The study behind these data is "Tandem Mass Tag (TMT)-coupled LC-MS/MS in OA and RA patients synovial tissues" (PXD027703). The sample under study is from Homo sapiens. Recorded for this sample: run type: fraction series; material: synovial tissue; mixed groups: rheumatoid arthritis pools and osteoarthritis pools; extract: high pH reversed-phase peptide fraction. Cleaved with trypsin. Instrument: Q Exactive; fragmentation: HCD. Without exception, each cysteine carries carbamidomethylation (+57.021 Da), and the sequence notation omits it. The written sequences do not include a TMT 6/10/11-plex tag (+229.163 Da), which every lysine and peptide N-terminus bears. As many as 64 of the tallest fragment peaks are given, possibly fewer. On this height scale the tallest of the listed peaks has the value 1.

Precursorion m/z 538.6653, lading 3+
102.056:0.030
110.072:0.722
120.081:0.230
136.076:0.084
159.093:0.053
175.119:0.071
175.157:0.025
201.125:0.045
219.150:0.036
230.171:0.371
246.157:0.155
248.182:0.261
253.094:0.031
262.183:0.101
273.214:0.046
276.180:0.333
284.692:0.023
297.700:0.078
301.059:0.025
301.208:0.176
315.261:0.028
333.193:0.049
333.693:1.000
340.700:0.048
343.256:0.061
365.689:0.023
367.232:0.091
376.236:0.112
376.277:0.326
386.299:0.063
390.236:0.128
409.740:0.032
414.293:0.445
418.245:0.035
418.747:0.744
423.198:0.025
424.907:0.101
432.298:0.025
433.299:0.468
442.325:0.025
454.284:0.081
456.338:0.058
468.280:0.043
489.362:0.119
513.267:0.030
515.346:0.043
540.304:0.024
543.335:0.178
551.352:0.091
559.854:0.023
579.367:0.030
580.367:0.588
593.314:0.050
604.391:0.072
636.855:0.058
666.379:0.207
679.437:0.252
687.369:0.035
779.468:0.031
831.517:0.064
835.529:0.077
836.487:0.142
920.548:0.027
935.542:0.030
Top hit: AIHDLGVVFGK
Confidence: 0.99
Competing matches: none close
Modified residues: only the fixed ones
Elemental formula: C70[13C]8H126N16[15N]2O18
Precursor error: +2.1 ppm
Explained intensity: 72%
Source protein: Tensin-1 (TNS1, Q9HBL0)
Location: 397-407
Taxon: Homo sapiens
Observed mass: 1612.974 Da
Specificity: one end was not made by the enzyme
Residues the ladder does not order: none
Fragment assignments: 110.072 Imm-H; 120.081 Imm-F; 230.171 tag ion; 253.094 internal-HD; 273.214 a_1; 276.180 b_3++; 301.208 b_1; 333.693 b_4++; 376.277 y_1; 386.299 a_2; 390.236 b_5++; 409.740 b_6-H2O++; 414.293 b_2; 418.747 b_6++; 423.198 internal-HDLG; 433.299 y_2; 468.280 b_7++; 551.352 b_3; 580.367 y_3; 666.379 b_4; 679.437 y_4; 779.468 b_5; 835.529 y_6; 836.487 b_6